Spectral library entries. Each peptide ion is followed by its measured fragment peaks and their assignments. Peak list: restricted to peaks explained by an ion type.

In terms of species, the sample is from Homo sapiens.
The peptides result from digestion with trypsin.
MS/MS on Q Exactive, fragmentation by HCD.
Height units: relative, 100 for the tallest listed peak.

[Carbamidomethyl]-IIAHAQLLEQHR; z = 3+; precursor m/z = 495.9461
110.071=27.8 imm(H); 112.086=1.8 imm(R-NH3); 143.117=100.0 a1; 158.091=1.5 y1-NH3; 175.118=18.3 y1;
181.107=9.3 internal AH-CO; 185.127=1.7 internal IA; 200.102=2.0 internal AQ; 209.102=33.1 internal AH; 212.105=1.6 y3-NH3^2+;
256.200=22.4 a2; 280.138=8.9 internal AHA; 284.195=3.4 b2; 295.150=2.2 y2-NH3; 312.176=5.9 y2;
322.185=9.9 internal IAH; 337.158=3.7 internal HAQ; 341.682=1.8 y5^2+; 346.196=7.0 b6^2+; 355.231=2.3 b3;
393.222=3.8 internal IAHA; 408.196=6.9 internal AHAQ; 440.233=12.0 y3; 464.295=1.5 a4; 492.290=3.2 b4;
497.771=1.8 y8^2+; 551.269=2.8 y4-H2O; 552.254=2.1 y4-NH3; 557.295=1.5 y9-H2O^2+; 557.790=3.1 y9-NH3^2+;
563.327=4.3 b5; 566.300=19.2 y9^2+; 569.276=27.0 y4; 593.312=2.7 y10-NH3^2+; 601.821=15.0 y10^2+;
658.361=9.2 y11^2+; 664.351=2.2 y5-H2O; 665.335=2.0 y5-NH3; 682.359=22.3 y5; 691.384=8.8 b6;
795.442=13.2 y6; 804.468=4.8 b7; 906.476=3.7 y7-NH3; 923.502=13.5 y7; 977.509=3.6 y8-NH3;
994.536=25.8 y8
Confidence in the match: 90%

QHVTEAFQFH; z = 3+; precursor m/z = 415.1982
101.071=11.7 a1; 102.055=19.6 imm(E); 110.071=28.4 imm(H); 120.080=100.0 imm(F); 156.076=69.9 y1;
173.127=5.4 internal VT-CO; 183.112=2.4 internal VT-H2O; 201.122=4.3 internal VT; 224.617=2.5 b4-H2O^2+; 248.136=3.1 internal FQ-CO;
249.096=32.2 b2-NH3; 266.123=11.7 b2; 276.132=10.1 internal FQ; 285.133=6.3 y2-H2O; 289.139=2.6 b5-H2O^2+;
289.638=5.1 y4^2+; 303.143=32.1 y2; 348.164=13.4 b3-NH3; 365.191=8.5 b3; 413.191=9.8 y3-H2O;
431.201=19.5 y3; 448.229=3.6 b4-H2O; 449.212=8.8 b4-NH3; 466.237=4.5 b4; 536.242=2.5 b9-NH3^2+;
536.741=3.2 b9-NH3^2+ M+1; 577.268=6.1 b5-H2O; 578.267=18.0 y4; 595.275=6.2 b5; 649.295=5.0 b6-NH3;
666.320=6.0 b6
Confidence in the match: 99%

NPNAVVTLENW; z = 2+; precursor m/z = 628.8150
87.055=29.3 a1; 102.055=52.1 imm(E); 159.091=100.0 imm(W); 184.106=8.7 a2; 195.075=15.5 b2-NH3;
205.096=72.5 y1; 212.101=42.9 b2; 283.139=39.9 internal PNA; 285.154=11.6 internal NAV; 301.126=5.4 y2-H2O;
302.111=53.8 y2-NH3; 308.133=6.2 b3-H2O; 309.117=15.7 b3-NH3; 319.137=37.6 y2; 326.142=7.5 b3;
344.180=5.4 internal TLE; 369.185=5.5 a4; 380.154=27.3 b4-NH3; 382.206=28.6 internal PNAV; 397.180=47.0 b4;
431.151=8.9 y3-NH3; 468.255=14.4 a5; 479.222=30.0 b5-NH3; 496.248=45.9 b5; 544.238=6.2 y4-NH3;
561.265=5.4 y4; 578.291=9.3 b6-NH3; 595.319=21.7 b6; 645.284=8.8 y5-NH3; 678.351=26.1 b7-H2O;
696.367=16.5 b7; 744.352=8.1 y6-NH3; 791.433=6.9 b8-H2O; 914.449=5.6 y8-NH3
Confidence in the match: 99%

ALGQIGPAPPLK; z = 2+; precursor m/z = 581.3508
84.044=7.9 imm(Q-NH3); 84.081=15.9 imm(K-NH3); 86.096=70.7 imm(L/I); 101.071=14.0 imm(Q); 129.102=13.3 y1-H2O;
130.086=7.8 y1-NH3; 147.112=15.2 y1; 157.133=74.2 a2; 185.127=57.0 b2; 226.117=4.0 internal GPA;
242.148=11.0 b3; 299.169=13.8 internal LGQ; 308.195=4.1 internal PPL; 323.170=4.4 internal GPAP; 342.213=4.0 a4;
353.180=4.6 b4-NH3; 357.248=10.6 y3; 370.206=24.3 b4; 436.289=7.7 y4-H2O; 454.299=100.0 y4;
483.288=3.5 b5; 622.389=23.2 y6; 679.408=75.3 y7; 792.492=33.4 y8; 977.566=24.2 y10
Confidence in the match: 99%

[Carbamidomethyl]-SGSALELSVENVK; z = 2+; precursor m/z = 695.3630
102.055=6.2 imm(E); 117.065=49.4 a1; 129.102=17.1 y1-H2O; 130.086=10.4 y1-NH3; 131.081=4.3 internal SA-CO;
145.060=3.9 b1; 147.112=21.8 y1; 157.133=5.9 internal AL-CO; 159.075=6.5 internal SA; 159.112=5.3 internal SV-CO;
174.086=9.8 a2; 184.070=38.3 b2-H2O; 185.128=5.7 internal AL; 187.106=4.0 internal SV; 198.086=8.0 internal GSA-H2O;
202.081=66.8 b2; 215.138=4.2 internal LE-CO; 216.097=5.4 internal GSA; 226.081=7.3 internal EN-H2O; 243.131=11.7 internal LE;
244.092=15.3 internal EN; 246.179=9.6 y2; 254.149=5.9 internal SAL-H2O; 261.118=13.8 a3; 271.102=50.2 b3-H2O;
272.159=3.7 internal SAL; 289.113=20.0 b3; 332.155=5.0 a4; 342.138=100.0 b4-H2O; 343.197=6.0 y3-NH3;
356.216=4.6 internal LEL; 360.149=58.9 b4; 360.220=30.3 y3; 430.190=6.5 internal SVEN; 445.236=4.2 a5;
455.221=8.0 b5-H2O; 471.251=6.3 y4-H2O; 472.242=4.5 y4-NH3; 473.232=21.4 b5; 489.264=30.5 y4;
584.261=6.7 b6-H2O; 588.331=20.9 y5; 602.272=19.4 b6; 675.363=58.6 y6; 788.446=63.9 y7;
899.478=12.6 y8-H2O; 900.465=6.6 y8-NH3; 917.487=82.6 y8; 1030.572=52.4 y9; 1101.609=22.5 y10;
1188.640=21.2 y11
Confidence in the match: 85%